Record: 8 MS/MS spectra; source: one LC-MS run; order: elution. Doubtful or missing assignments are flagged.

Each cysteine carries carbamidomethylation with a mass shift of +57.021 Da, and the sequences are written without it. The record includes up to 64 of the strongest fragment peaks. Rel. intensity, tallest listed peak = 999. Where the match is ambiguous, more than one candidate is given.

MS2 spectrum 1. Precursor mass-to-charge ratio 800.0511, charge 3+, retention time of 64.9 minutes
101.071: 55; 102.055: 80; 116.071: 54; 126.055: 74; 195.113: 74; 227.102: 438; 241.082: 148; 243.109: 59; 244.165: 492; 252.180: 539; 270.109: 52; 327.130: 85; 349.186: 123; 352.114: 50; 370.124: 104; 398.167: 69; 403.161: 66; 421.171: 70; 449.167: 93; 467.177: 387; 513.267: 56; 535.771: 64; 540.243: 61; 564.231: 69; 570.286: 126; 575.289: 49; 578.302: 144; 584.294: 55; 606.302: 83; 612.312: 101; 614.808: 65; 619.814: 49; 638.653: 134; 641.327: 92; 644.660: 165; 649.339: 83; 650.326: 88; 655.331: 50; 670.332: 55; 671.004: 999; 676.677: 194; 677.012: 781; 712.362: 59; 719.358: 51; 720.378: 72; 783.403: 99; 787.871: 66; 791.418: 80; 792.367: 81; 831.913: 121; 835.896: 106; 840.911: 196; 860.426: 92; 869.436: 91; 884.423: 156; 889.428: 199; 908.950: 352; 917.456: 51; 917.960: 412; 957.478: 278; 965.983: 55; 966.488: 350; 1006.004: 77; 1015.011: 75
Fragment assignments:
244.165: y2
513.267: y5
570.286: y6
641.327: y7
712.362: y8
783.403: y9
719.358: y15^2
831.913: y17^2
860.426: y18^2
908.950: y19^2
957.478: y20^2
1006.004: y21^2
671.004: y21^3
241.082: b2-NH3
370.124: b3-NH3
467.177: b4-NH3
564.231: b5-NH3
101.071: a1
270.109: internal PGD
327.130: internal GPGD
349.186: internal PPPG
102.055: Imm-E
First choice: QEEPPPGPQRPDQSAAAAGPGDPK as its M+1 isotope
Match confidence: possible
Not ruled out: Q[Deamidated]EEPPPGPQRPDQSAAAAGPGDPK (unlikely)
Either deamidation, or the instrument picked a heavier isotope.
Species: Homo sapiens
Measured neutral mass: 2397.131 Da (M+1 peak)

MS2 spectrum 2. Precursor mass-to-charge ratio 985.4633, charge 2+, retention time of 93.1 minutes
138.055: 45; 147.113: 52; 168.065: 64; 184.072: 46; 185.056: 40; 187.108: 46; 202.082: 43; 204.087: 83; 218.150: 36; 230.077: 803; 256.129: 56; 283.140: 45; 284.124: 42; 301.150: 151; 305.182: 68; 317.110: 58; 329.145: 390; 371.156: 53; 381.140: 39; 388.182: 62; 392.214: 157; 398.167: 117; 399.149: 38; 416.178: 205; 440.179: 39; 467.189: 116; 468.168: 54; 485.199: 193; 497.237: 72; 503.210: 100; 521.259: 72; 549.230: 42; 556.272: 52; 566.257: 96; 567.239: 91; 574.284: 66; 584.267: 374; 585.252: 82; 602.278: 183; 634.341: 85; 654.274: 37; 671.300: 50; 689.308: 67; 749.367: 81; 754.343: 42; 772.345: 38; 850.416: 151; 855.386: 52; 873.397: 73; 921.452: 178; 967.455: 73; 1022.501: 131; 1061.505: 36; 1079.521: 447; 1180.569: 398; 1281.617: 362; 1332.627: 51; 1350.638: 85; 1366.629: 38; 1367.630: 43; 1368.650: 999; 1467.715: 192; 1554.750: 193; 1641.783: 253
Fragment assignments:
147.113: y1
218.150: y2
305.182: y3
392.214: y4
521.259: y5
634.341: y6
749.367: y7
850.416: y8
921.452: y9
1022.501: y10
1079.521: y11
1180.569: y12
1281.617: y13
1368.650: y14
1467.715: y15
1554.750: y16
1641.783: y17
230.077: b2
329.145: b3
416.178: b4
503.210: b5
602.278: b6
689.308: b7
1061.505: y11-H2O
1350.638: y14-H2O
398.167: b4-H2O
399.149: b4-NH3
485.199: b5-H2O
584.267: b6-H2O
585.252: b6-NH3
671.300: b7-H2O
772.345: b8-H2O
873.397: b9-H2O
202.082: a2
301.150: a3
388.182: a4
574.284: a6
187.108: internal VS
First choice: N[Deamidated]NVSSVSTTGTATDLESSAK
Match confidence: possible
Not ruled out: NN[Deamidated]VSSVSTTGTATDLESSAK (possible)
The doubt is over which residue is modified.
Species: Homo sapiens
Measured neutral mass: 1968.912 Da

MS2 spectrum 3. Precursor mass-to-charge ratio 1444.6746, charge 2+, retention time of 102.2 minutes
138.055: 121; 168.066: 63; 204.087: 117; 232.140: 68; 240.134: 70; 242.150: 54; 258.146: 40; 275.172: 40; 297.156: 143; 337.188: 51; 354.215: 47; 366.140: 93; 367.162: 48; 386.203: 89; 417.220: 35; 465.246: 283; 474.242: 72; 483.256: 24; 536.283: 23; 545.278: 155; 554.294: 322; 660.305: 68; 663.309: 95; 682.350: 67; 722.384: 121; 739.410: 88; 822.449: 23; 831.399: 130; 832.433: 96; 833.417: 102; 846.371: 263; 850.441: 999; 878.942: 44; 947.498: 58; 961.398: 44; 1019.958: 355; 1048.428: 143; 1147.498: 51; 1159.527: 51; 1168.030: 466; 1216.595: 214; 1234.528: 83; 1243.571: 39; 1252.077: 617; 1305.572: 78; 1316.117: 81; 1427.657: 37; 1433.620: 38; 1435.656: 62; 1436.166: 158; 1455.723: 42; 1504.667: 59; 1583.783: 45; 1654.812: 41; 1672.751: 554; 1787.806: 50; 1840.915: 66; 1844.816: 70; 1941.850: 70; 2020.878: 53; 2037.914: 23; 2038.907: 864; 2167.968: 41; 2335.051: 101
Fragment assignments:
232.140: y2
417.220: y5
474.242: y6
545.278: y7
660.305: y8
846.371: y10
961.398: y11
1048.428: y12
1147.498: y13
1234.528: y14
1305.572: y15
1433.620: y16
1504.667: y17
1672.751: y19
1844.816: y21
1941.850: y22
2038.907: y23
1019.958: y23^2
2335.051: y26
1168.030: y26^2
1252.077: y28^2
1316.117: y29^2
258.146: b3
386.203: b4
483.256: b5
554.294: b6
722.384: b8
850.441: b9
947.498: b10
1216.595: b13
1455.723: b16
1583.783: b17
1654.812: b18
1840.915: b20
2020.878: y23-H2O
1159.527: y26-NH3^2
1243.571: y28-NH3^2
240.134: b3-H2O
465.246: b5-H2O
536.283: b6-H2O
832.433: b9-H2O
833.417: b9-NH3
822.449: a9
1435.656: precursor-H2O^2
1436.166: precursor-NH3^2
242.150: internal LQ
297.156: internal QPA
337.188: internal PAPA
367.162: internal PPGD
First choice: GSLQPAPAQPPGDPAAQASVSN[Deamidated]GEDAGGGAGR
Match confidence: confident
Species: Homo sapiens
Measured neutral mass: 2887.335 Da

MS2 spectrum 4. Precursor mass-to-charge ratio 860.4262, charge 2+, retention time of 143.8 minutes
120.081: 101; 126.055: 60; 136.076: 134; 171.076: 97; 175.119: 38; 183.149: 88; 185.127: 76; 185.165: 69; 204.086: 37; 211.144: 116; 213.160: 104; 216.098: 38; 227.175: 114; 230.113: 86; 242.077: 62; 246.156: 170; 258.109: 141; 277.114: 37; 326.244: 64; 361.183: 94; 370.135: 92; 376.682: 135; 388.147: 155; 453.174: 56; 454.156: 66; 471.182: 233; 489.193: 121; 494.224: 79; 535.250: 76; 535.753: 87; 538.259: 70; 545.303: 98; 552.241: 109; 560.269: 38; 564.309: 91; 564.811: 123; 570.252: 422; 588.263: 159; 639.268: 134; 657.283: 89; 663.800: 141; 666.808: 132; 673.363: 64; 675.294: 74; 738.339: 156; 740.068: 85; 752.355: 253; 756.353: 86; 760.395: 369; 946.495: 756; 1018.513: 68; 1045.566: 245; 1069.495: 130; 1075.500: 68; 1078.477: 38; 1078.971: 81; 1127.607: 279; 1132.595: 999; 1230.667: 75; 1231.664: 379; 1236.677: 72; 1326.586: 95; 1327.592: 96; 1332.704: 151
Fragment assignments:
175.119: y1
246.156: y2
361.183: y3
545.303: y5
673.363: y6
760.395: y7
946.495: y9
1045.566: y10
1132.595: y11
1231.664: y12
1332.704: y13
388.147: b4
489.193: b5
588.263: b6
675.294: b7
242.077: b3-H2O
370.135: b4-H2O
471.182: b5-H2O
570.252: b6-H2O
657.283: b7-H2O
756.353: b8-H2O
560.269: a6
185.127: internal AL
216.098: internal SQ
230.113: internal QT
First choice: N[Deamidated]GSQTVSVSVSQALDAR
Match confidence: confident
Species: Homo sapiens
Measured neutral mass: 1718.838 Da

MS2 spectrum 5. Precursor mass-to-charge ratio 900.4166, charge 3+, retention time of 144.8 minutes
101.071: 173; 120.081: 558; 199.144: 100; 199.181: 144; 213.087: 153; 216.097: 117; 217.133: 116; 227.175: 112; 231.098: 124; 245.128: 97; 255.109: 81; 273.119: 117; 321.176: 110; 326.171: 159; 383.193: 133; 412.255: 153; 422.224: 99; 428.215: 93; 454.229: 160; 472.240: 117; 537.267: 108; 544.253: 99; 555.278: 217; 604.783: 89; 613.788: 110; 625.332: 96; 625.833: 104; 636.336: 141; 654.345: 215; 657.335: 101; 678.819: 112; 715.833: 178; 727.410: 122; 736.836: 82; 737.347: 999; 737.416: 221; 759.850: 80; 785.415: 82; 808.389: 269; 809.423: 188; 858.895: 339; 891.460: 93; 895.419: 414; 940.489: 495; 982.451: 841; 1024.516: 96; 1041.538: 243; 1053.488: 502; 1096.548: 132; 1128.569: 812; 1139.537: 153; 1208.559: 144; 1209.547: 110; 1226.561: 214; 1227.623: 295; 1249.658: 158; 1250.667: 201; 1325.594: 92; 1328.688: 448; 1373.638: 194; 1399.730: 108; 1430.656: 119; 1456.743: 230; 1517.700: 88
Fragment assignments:
321.176: y3
422.224: y4
737.347: y7
808.389: y8
895.419: y9
982.451: y10
1053.488: y11
1325.594: y14
736.836: y15^2
245.128: b2
809.423: b7
1024.516: b9
1139.537: b10
1226.561: b11
1373.638: b12
1430.656: b13
1517.700: b14
1208.559: b11-H2O
1209.547: b11-NH3
217.133: a2
216.097: internal SQ
255.109: internal GSQ-H2O
273.119: internal GSQ
555.278: internal PQELS
101.071: Imm-Q
120.081: Imm-F
First choice: FPPPQELSQDSFGSQASSAPSMTSSK as its M+1 isotope
Match confidence: probable
Species: Homo sapiens
Measured neutral mass: 2698.228 Da (M+1 peak)

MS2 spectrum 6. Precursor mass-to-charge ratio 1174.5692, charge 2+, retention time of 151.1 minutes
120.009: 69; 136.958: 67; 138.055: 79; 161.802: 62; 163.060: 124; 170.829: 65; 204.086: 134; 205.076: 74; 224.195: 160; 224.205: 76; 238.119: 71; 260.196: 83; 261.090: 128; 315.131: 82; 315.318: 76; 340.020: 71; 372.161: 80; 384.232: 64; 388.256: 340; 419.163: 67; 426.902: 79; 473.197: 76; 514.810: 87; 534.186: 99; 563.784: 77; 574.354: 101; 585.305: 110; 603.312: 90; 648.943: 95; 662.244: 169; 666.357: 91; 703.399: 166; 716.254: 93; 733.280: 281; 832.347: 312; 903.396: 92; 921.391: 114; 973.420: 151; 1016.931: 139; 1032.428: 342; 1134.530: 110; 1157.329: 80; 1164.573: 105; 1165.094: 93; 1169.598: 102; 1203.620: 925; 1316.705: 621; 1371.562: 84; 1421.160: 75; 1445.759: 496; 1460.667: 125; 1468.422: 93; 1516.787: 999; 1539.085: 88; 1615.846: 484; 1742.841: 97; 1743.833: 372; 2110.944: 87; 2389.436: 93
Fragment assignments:
260.196: y2
388.256: y3
574.354: y5
703.399: y6
1203.620: y11
1316.705: y12
1445.759: y13
1516.787: y14
1615.846: y15
261.090: b2
419.163: b4
534.186: b5
662.244: b6
733.280: b7
832.347: b8
1032.428: b10
716.254: b7-NH3
315.131: internal ADQ
First choice: MESADQAVAELN[Deamidated]GTQVESVQLK
Match confidence: probable
Not ruled out: MESADQAVAELNGTQ[Deamidated]VESVQLK (unlikely)
The doubt is over which residue is modified.
Species: Homo sapiens
Measured neutral mass: 2347.124 Da

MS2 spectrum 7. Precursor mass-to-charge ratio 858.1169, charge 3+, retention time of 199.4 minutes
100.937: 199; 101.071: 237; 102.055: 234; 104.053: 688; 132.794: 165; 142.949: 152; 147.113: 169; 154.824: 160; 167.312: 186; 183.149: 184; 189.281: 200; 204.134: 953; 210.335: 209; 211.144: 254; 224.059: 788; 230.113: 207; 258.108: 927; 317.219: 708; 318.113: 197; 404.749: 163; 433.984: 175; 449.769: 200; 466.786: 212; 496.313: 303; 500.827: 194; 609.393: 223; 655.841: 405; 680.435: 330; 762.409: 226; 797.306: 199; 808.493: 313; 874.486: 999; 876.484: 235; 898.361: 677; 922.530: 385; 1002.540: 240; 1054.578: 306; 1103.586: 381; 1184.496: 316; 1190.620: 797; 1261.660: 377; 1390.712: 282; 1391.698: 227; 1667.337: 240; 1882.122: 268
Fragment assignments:
147.113: y1
204.134: y2
317.219: y3
874.486: y8
1002.540: y9
1103.586: y10
1190.620: y11
1261.660: y12
1390.712: y13
211.144: b2
496.313: b5
609.393: b6
680.435: b7
808.493: b8
922.530: b9
183.149: a2
230.113: internal TQ
258.108: internal QE
101.071: Imm-Q
102.055: Imm-E
104.053: Imm-M
First choice: LPLTALAQNMQEASTQLEDSLLGK as its M+1 isotope
Match confidence: probable
Species: Homo sapiens
Measured neutral mass: 2571.329 Da (M+1 peak)

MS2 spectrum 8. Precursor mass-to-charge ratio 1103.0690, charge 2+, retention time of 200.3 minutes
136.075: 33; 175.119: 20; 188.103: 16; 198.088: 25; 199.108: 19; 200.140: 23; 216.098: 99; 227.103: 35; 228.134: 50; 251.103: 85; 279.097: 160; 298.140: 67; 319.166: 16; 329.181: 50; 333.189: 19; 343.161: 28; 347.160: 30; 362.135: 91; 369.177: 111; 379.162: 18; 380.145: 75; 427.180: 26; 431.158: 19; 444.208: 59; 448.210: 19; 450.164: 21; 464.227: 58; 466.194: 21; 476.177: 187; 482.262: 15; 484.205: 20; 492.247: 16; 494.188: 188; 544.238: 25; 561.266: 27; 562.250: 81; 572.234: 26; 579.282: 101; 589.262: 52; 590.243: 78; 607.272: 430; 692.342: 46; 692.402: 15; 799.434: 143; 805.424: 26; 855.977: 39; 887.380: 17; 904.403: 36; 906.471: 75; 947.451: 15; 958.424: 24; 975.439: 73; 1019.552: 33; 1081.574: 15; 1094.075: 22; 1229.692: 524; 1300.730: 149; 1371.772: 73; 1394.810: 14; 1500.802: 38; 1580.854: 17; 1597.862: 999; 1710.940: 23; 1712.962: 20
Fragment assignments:
175.119: y1
333.189: y3
464.227: y4
692.342: y6
805.424: y7
906.471: y8
1019.552: y9
1229.692: y11
1300.730: y12
1371.772: y13
1500.802: y14
1597.862: y15
799.434: y15^2
1710.940: y16
855.977: y16^2
279.097: b2
380.145: b3
494.188: b4
607.272: b5
904.403: b8
975.439: b9
362.135: b3-H2O
476.177: b4-H2O
589.262: b5-H2O
590.243: b5-NH3
887.380: b8-NH3
251.103: a2
466.194: a4
947.451: a9
188.103: internal TN-CO
198.088: internal TN-H2O
199.108: internal PE-CO
200.140: internal NL-CO
216.098: internal TN
227.103: internal PE
228.134: internal NL
298.140: internal PEA
329.181: internal TNL
369.177: internal PEAA
379.162: internal YTN
492.247: internal YTNL
136.075: Imm-Y
First choice: DYTNLPEAAPLLTILDMSAR as its M+1 isotope
Match confidence: probable
Species: Homo sapiens
Measured neutral mass: 2204.123 Da (M+1 peak)

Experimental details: The sample derives from Homo sapiens. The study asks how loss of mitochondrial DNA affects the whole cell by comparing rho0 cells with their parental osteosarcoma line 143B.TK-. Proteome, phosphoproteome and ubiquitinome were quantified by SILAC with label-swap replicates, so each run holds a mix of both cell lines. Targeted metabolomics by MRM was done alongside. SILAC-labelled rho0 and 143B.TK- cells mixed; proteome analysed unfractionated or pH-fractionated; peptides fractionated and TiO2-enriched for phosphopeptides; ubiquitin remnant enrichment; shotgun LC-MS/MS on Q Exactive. Conditions of this sample: material: cells; strain: 143B.TK- and its rho0 derivative (mixed); method: SILAC labelling, Q Exactive; silac mix: rho0 cells versus parental 143B.TK- cells. Proteins were digested with trypsin. Which fragmentation method? HCD.